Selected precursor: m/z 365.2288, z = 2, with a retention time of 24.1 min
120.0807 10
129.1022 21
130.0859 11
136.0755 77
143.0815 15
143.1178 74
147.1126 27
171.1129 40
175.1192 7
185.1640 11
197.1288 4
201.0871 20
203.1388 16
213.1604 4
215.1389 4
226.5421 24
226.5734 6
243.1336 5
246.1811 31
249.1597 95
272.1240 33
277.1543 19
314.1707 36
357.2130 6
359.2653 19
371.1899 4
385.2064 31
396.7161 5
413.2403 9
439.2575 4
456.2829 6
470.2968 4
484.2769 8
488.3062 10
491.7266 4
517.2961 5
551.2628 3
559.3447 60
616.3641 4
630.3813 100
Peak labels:
147.1126	y1
246.1811	y2
359.2653	y3
488.3062	y4
559.3447	y5
630.3813	y6
171.1129	b2
371.1899	b4
484.2769	b5
129.1022	y1-H2O
130.0859	y1-NH3
470.2968	y4-H2O
143.1178	a2
456.2829	a5
143.0815	int(AA)
185.1640	int(LV-CO)
201.0871	int(AE)
213.1604	int(LV)
215.1389	int(EL-CO)
243.1336	int(EL)
272.1240	int(AAE)
314.1707	int(AEL)
385.2064	int(AAEL)
413.2403	int(AELV)
Possible peptides:
* VAAELVK | 0.99
PTMs: none | Theoretical neutral mass: 728.4432 Da | Precursor mass error: -0.3 ppm | Bond coverage: 6 of 6 | Species: Fervidobacterium changbaicum | Measured neutral mass: 728.443 Da | Stretches of unproven order: none

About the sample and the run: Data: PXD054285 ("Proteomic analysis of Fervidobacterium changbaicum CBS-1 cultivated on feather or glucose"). The biological material was derived from Fervidobacterium changbaicum. Sample details: strain: CBS-1; genome: CP026721. The protease used was trypsin. The experiment used Orbitrap Exploris 480 as its mass spectrometer.